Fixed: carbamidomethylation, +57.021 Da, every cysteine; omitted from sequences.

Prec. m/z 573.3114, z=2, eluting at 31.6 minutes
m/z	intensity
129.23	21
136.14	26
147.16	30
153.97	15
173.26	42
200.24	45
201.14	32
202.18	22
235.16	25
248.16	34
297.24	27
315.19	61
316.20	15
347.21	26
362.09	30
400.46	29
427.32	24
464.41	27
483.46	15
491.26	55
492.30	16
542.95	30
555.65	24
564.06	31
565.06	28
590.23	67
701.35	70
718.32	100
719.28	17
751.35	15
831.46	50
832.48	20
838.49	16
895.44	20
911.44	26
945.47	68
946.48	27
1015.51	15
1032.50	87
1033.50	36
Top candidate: ISNIQVESAGK
ID confidence: 0.99
Error: -0.5 ppm
From protein: Microsomal triglyceride transfer protein large subunit (mttp, A0A0R4IVV0)
Protein positions: 82-92
Protein's organism: Danio rerio
Stretches of unproven order: S8-G10
Peak assignments: y1 = 147.16; a2 = 173.26; b3-H2O = 297.24; b3 = 315.19; y4 = 362.09; y9-H2O++ = 464.41; y5 = 491.26; y5 isotope = 492.30; prec-H2O++ = 564.06; y6 = 590.23; y7 = 718.32; y7 isotope = 719.28; y8 = 831.46; y8 isotope = 832.48; y9 = 945.47; y9 isotope = 946.48; y10-NH3 = 1015.51; y10 = 1032.50; y10 isotope = 1033.50

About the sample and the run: Sampled organism(s): Danio rerio. The enzyme used for digestion was trypsin. Note that the data were acquired on LTQ Orbitrap with HCD fragmentation. Fragment tolerance: 0.5 m/z.